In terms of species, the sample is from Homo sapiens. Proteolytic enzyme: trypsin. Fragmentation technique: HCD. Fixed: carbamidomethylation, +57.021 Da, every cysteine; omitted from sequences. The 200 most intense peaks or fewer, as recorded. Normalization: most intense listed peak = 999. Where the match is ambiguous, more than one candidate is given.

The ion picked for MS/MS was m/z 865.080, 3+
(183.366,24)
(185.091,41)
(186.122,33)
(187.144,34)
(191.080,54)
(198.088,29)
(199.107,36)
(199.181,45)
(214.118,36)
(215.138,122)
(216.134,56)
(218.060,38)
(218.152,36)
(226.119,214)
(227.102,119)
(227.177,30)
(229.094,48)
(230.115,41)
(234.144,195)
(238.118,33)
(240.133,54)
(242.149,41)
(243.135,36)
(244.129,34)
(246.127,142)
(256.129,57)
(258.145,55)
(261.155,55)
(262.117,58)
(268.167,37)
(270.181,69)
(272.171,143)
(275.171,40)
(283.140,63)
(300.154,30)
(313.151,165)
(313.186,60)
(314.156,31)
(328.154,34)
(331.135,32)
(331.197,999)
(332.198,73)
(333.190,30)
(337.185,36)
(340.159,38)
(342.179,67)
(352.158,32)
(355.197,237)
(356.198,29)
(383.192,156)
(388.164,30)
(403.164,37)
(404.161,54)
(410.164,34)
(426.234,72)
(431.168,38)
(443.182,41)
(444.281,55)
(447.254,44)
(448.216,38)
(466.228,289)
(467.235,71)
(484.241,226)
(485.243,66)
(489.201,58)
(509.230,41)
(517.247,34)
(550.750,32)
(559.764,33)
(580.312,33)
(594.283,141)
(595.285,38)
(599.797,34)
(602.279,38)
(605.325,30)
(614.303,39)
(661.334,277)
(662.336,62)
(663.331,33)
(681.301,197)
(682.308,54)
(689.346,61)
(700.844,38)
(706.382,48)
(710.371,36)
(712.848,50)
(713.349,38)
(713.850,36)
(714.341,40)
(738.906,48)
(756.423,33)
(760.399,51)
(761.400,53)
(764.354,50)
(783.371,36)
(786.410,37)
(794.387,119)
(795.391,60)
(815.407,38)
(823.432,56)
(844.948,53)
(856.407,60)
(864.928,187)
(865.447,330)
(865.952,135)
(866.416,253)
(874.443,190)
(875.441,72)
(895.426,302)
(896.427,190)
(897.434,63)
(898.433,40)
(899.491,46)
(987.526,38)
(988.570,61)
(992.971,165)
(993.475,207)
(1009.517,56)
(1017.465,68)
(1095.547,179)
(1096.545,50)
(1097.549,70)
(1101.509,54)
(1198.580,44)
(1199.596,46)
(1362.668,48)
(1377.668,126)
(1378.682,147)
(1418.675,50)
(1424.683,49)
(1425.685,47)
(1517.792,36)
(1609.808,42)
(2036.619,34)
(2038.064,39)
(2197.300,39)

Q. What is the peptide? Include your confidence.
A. [Carbamyl]-TVCIEKNETLGGTCLNVGCIPSK - 0.90

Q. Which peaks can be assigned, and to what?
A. 331.197 y3+, 661.334 y6+, 226.119 b2-H2O+, 234.144 y2+, 874.443 y8+, 1095.547 y20++, 332.198 y3+ 13C, 875.441 y8+ 13C, 1017.465 b8+, 662.336 y6+ 13C, 313.186 y3-H2O+, 216.134 a2+, 444.281 y4+, 404.161 b3+, 760.399 y7+, 987.526 y9+, 431.168 internal NVGC, 403.164 internal CIE, 244.129 b2+, 517.247 b4+, 559.764 b9++, 550.750 b9-H2O++, 388.164 internal CLN